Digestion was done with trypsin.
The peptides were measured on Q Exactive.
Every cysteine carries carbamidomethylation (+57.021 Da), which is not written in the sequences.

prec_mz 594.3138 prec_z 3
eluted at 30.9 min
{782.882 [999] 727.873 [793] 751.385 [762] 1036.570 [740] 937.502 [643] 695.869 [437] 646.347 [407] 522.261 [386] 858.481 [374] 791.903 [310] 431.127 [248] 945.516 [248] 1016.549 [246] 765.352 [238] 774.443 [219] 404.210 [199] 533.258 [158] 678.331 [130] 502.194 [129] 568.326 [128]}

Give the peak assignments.
y4 at 404.210, y5 at 533.258, y6 at 646.347, y7 at 774.443, y8 at 937.502, y9 at 1036.570, y10 2+ at 568.326, y13 2+ at 727.873, y14 2+ at 791.903, y13-CH4SO 2+ at 695.869, y14-H2O 2+ at 782.882

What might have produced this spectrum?
1) VVQGM(ox)DVVYKIEAEGK (0.99)